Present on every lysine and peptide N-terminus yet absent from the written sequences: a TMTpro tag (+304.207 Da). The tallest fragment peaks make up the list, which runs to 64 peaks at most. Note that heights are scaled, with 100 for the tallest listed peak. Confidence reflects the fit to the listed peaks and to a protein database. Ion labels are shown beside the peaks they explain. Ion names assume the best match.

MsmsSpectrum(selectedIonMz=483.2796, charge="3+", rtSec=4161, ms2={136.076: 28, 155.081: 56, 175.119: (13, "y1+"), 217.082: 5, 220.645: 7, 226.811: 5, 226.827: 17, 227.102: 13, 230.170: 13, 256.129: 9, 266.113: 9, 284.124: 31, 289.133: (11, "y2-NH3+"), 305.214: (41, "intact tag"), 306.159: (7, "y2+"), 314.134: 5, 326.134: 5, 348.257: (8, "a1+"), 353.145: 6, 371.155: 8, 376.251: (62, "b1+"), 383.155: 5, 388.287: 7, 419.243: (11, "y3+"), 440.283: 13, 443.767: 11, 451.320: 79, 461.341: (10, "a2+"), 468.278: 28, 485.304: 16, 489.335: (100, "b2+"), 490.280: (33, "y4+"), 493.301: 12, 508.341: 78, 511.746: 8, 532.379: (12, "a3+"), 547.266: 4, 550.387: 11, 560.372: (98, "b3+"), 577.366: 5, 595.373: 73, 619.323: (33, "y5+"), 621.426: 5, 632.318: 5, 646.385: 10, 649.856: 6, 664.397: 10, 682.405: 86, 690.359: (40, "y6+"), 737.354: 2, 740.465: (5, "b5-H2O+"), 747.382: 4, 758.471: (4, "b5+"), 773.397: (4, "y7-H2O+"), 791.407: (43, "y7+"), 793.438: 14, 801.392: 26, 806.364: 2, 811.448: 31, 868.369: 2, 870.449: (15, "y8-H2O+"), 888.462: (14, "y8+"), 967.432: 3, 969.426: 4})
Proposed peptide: ALAPTAEALMR, 99%
Molecular formula: C57[13C]7H111N15[15N]2O18S | Calculated monoisotopic mass: 1446.8189 Da | Precursor error: -1.3 ppm | From protein: YchJ-like middle NTF2-like domain-containing protein (Bd1316, Q6MNE2) | Residues: 23-33 | Species: Bdellovibrio bacteriovorus | Neutral mass: 1446.817 Da

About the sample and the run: The sample material stems from Bdellovibrio bacteriovorus HD100. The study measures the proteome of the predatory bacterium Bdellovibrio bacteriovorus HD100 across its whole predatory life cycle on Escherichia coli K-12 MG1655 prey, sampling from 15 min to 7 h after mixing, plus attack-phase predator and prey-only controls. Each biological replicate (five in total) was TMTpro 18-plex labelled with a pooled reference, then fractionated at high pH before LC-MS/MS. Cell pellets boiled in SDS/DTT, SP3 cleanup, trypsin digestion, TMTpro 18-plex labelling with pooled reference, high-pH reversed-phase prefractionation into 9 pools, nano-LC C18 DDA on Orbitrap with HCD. Conditions of this sample: strain: HD100 and K-12 MG1655; material: cell pellet; genotype: wild type; medium: Ca/HEPES buffer. The peptides come from proteins digested with trypsin. Recorded on Orbitrap Fusion Lumos.